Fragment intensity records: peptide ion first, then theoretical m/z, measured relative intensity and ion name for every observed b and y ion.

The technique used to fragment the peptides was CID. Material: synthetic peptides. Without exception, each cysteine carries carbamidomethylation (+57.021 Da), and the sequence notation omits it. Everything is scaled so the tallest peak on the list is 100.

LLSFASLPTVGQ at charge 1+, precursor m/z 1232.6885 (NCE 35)
404.214	1	y4
461.276	1	b4
501.267	100	y5
532.313	1	b5
614.351	11	y6
619.345	3	b6
701.383	12	y7
732.429	22	b7
772.420	17	y8
829.482	6	b8
919.488	18	y9
930.529	6	b9
1006.520	24	y10
1029.598	52	b10
1086.619	20	b11
1119.604	2	y11

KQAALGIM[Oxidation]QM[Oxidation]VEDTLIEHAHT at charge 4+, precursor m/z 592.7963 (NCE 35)
200.121	1	b4++
233.114	2	y4++
236.454	1	y6+++
256.663	1	b5++
257.124	2	y2
257.161	2	b2
274.149	1	y7+++
285.174	1	b6++
297.635	1	y5++
328.162	9	y3
328.198	9	b3
341.716	5	b7++
346.173	2	y9+++
354.177	3	y6++
389.188	1	y10+++
399.235	8	b4
410.719	1	y7++
422.210	2	y11+++
461.243	8	y8++
465.220	6	y4
479.263	8	b9++
512.319	23	b5
518.757	10	y9++
552.781	23	b10++
569.341	34	b6
583.278	6	y10++
594.263	4	y5
602.315	7	b11++
632.812	38	y11++
657.317	6	y17+++
666.836	5	b12++
680.996	11	y18+++
681.008	11	b18+++
682.425	51	b7
704.675	8	y19+++
704.687	8	b19+++
706.330	44	y12++
707.347	22	y6
724.350	7	b13++
747.361	6	y20+++
750.373	7	b20+++
770.359	75	y13++
774.873	3	b14++
820.431	3	y7
829.460	27	b8
831.415	6	b15++
843.877	100	y14++
900.419	2	y15++
921.479	2	y8
928.930	3	y16++
952.479	4	b17++
957.519	2	b9
985.471	2	y17++
1020.990	1	y18++
1021.008	1	b18++
1036.506	1	y9
1056.509	1	y19++
1056.527	1	b19++
1104.554	1	b10
1120.538	1	y20++
1165.548	1	y10
1203.622	1	b11
1264.617	1	y11
1411.652	1	y12
1447.692	1	b13

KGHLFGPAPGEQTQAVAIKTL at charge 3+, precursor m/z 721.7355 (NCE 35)
233.150	4	y2
292.171	2	b5++
323.183	3	b3
358.239	2	y7++
361.245	33	y3
369.208	3	b7++
422.269	1	y8++
436.267	1	b4
453.253	3	b9++
474.329	11	y4
545.366	18	y5
546.285	10	b11++
583.335	8	b5
601.343	7	y11++
610.315	21	b12++
629.854	6	y12++
640.357	11	b6
644.434	20	y6
660.838	18	b13++
678.380	58	y13++
715.471	10	y7
737.409	3	b7
760.386	39	b15++
762.425	3	y15++
808.446	21	b8
809.920	42	b16++
843.530	9	y8
845.439	54	b17++
864.470	7	y17++
901.981	100	b18++
905.499	1	b9
921.012	2	y18++
944.578	10	y9
962.521	6	b10
966.029	58	b19++
989.541	2	y19++
1016.552	33	b20++
1018.052	27	y20++
1072.636	1	y10
1091.563	4	b11
1201.679	5	y11
1219.622	1	b12
1258.700	1	y12
1320.670	1	b13
1355.753	1	y13
1426.790	1	y14
1448.728	1	b14
1523.843	1	y15

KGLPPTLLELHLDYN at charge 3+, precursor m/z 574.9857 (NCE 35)
186.124	1	b2
247.160	1	b5++
296.124	17	y2
297.684	1	b6++
299.208	2	b3
331.151	1	y5++
354.226	2	b7++
387.693	1	y6++
396.261	1	b4
410.768	10	b8++
411.151	10	y3
452.214	2	y7++
475.289	11	b9++
493.313	1	b5
508.756	7	y8++
524.235	2	y4
531.832	6	b10++
565.298	5	y9++
594.361	2	b6
600.361	10	b11++
656.903	4	b12++
661.294	2	y5
664.348	1	y11++
707.445	10	b7
712.875	1	y12++
714.417	85	b13++
769.417	1	y13++
774.378	4	y6
795.948	100	b14++
820.529	2	b8
903.421	7	y7
949.572	1	b9
1016.505	5	y8
1062.656	1	b10
1129.589	1	y9
1199.715	1	b11
1230.636	1	y10

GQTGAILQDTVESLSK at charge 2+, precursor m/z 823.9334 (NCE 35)
234.145	1	y2
287.135	3	b3
344.156	1	b4
347.229	4	y3
415.194	5	b5
434.261	14	y4
528.278	15	b6
560.298	1	y10++
563.304	17	y5
616.840	1	y11++
641.362	13	b7
652.359	1	y12++
662.372	6	y6
680.870	1	y13++
731.393	45	y14++
763.420	12	y7
769.420	13	b8
878.447	42	y8
884.447	7	b9
985.495	2	b10
1006.505	66	y9
1084.563	10	b11
1119.589	100	y10
1213.606	13	b12
1232.673	37	y11
1300.638	4	b13
1303.710	5	y12
1360.732	18	y13
1413.722	8	b14
1461.780	6	y14
1500.754	3	b15

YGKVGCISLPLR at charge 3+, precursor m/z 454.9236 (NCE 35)
175.097	3	b3++
175.119	3	y1
193.132	8	y3++
221.092	2	b2
249.674	3	y4++
253.142	1	b5++
288.203	3	y2
293.190	4	y5++
333.157	8	b6++
349.187	9	b3
385.256	100	y3
389.699	18	b7++
429.747	2	y7++
448.255	6	b4
458.258	1	y8++
489.758	9	b9++
498.340	29	y4
505.277	1	b5
507.792	2	y9++
538.284	1	b10++
571.839	9	y10++
585.372	62	y5
594.826	1	b11++
600.350	25	y11++
665.308	14	b6
698.456	5	y6
778.392	9	b7
858.487	1	y7
865.424	5	b8
915.508	1	y8
978.508	2	b9
1014.576	1	y9

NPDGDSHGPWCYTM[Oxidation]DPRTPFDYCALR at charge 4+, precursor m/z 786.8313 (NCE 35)
260.139	1	y4++
288.203	1	y2
327.130	1	b3
341.671	1	y5++
359.240	1	y3
362.138	1	b7++
399.184	1	y6++
433.549	1	y10+++
439.175	1	b9++
499.178	1	b5
519.271	1	y4
521.245	1	y8++
532.215	1	b10++
553.254	1	y13+++
571.769	1	y9++
586.936	3	y14+++
612.230	3	b11++
641.291	1	y15+++
649.819	1	y10++
682.334	6	y5
693.762	2	b12++
698.346	100	y11++
723.269	5	b7
734.299	2	b19+++
744.286	2	b13++
755.859	4	y12++
780.291	1	b8
797.361	1	y6
817.804	1	b14++
821.664	3	b21+++
829.377	3	y13++
853.705	2	y20+++
875.317	20	b15++
876.018	16	b22+++
877.344	1	b9
879.901	3	y14++
882.716	2	y21+++
921.058	1	y22+++
923.843	1	b16++
929.362	2	b23+++
944.429	1	y7
953.041	1	b24+++
961.432	7	y15++
990.735	1	b25+++
1001.894	1	b17++
1010.758	1	y25+++
1041.448	4	y16++
1041.482	4	y8
1052.418	1	b18++
1063.423	3	b10
1100.944	1	b19++
1142.530	1	y9
1183.014	1	y18++
1211.524	1	y19++
1223.453	2	b11
1231.992	1	b21++
1298.631	1	y10
1323.570	1	y21++
1386.517	1	b12
1393.539	1	b23++
1487.564	1	b13

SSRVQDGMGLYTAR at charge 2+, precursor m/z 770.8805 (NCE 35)
246.156	1	y2
331.172	3	b3
347.204	1	y3
365.678	1	b7++
406.210	1	y7++
430.241	1	b4
431.198	1	b8++
459.709	1	b9++
492.234	1	y9++
510.267	3	y4
516.251	1	b10++
556.264	1	y10++
558.299	3	b5
597.782	1	b11++
605.798	1	y11++
623.351	2	y5
648.306	1	b12++
673.326	92	b6
680.373	5	y6
683.825	2	b13++
683.848	2	y12++
727.364	4	y13++
730.348	2	b7
811.413	2	y7
861.388	3	b8
868.435	100	y8
918.410	2	b9
983.461	9	y9
1031.494	6	b10
1111.520	6	y10
1194.557	4	b11
1210.589	8	y11
1295.605	2	b12
1366.642	4	b13
1366.690	4	y12

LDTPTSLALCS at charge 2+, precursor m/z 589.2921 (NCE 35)
229.118	3	b2
266.081	26	y2
330.166	13	b3
379.165	42	y3
427.219	2	b4
450.202	90	y4
528.266	18	b5
563.286	22	y5
615.298	11	b6
650.318	15	y6
728.383	100	b7
751.365	18	y7
799.420	67	b8
848.418	24	y8
912.504	46	b9
949.466	2	y9
1064.493	1	y10
1072.534	12	b10

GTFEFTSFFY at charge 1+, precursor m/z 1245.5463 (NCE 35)
435.187	2	b4
476.218	2	y3
563.250	1	y4
582.256	6	b5
664.298	5	y5
683.304	11	b6
770.336	17	b7
811.366	7	y6
917.404	66	b8
940.409	3	y7
1064.472	100	b9
1087.477	3	y8
1188.525	1	y9

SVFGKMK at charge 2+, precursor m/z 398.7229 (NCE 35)
147.113	3	y1
187.108	21	b2
232.138	1	y4++
260.150	1	b5++
278.153	2	y2
305.673	21	y5++
334.176	5	b3
355.207	4	y6++
406.248	1	y3
463.270	15	y4
519.293	2	b5
610.338	100	y5
650.333	4	b6
709.407	1	y6